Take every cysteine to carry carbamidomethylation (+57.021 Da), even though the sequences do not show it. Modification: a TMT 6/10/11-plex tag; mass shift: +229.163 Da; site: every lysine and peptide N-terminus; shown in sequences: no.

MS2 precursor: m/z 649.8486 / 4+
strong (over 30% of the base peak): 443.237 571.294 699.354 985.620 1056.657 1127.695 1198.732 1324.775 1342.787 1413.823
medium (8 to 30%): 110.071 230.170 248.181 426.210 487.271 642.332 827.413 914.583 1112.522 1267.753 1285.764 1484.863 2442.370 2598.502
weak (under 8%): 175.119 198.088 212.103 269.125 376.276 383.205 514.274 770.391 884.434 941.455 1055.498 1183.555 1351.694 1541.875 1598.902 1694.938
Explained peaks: 175.119 (y(1)+ +R) | 443.237 (y(5)+) | 514.274 (y(6)+ +A) | 571.294 (y(7)+ +G) | 642.332 (y(8)+ +A) | 699.354 (y(9)+ +G) | 770.391 (y(10)+ +A) | 827.413 (y(11)+ +G) | 884.434 (y(12)+ +G) | 941.455 (y(13)+ +G) | 1055.498 (y(15)+ +GG) | 1112.522 (y(16)+ +G) | 1183.555 (y(17)+ +A) | 914.583 (b(6)+) | 985.620 (b(7)+ +A) | 1056.657 (b(8)+ +A) | 1127.695 (b(9)+ +A) | 1198.732 (b(10)+ +A) | 1285.764 (b(11)+ +S) | 1342.787 (b(12)+ +G) | 1413.823 (b(13)+ +A) | 1484.863 (b(14)+ +A) | 1541.875 (b(15)+ +G) | 1598.902 (b(16)+ +G) | 426.210 (y(5)-NH3+) | 1267.753 (b(11)-H2O+) | 1324.775 (b(12)-H2O+) | 1694.938 (b(18)-H2O+) | 212.103 (internal PGG) | 269.125 (internal PGGG) | 230.170 (intact tag)
What it could be: {"GKGAAAAAAASGAAGGGGGGAGAGAPGGGR": "99%"}
Modifications: only the fixed ones; Formula: C100[13C]8H180N36[15N]2O36; Precursor error: +0.8 ppm; Explained intensity: 90%; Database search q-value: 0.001; From protein: Integrator complex subunit 3 (INTS3, Q68E01); Protein positions: 6-35; Precursor neutral mass: 2595.365 Da

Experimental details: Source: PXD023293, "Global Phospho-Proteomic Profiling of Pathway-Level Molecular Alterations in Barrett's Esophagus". Origin (species): Homo sapiens. Experimental condition: material: esophageal biopsy; multiplexed: Barrett's esophagus, paired adjacent normal and non-Barrett's control biopsies. Protein cleavage by trypsin. The mass spectrometer was Q Exactive HF-X. The peak lists were processed by MaxQuant, which moves fragments of known charge to their 1+ m/z.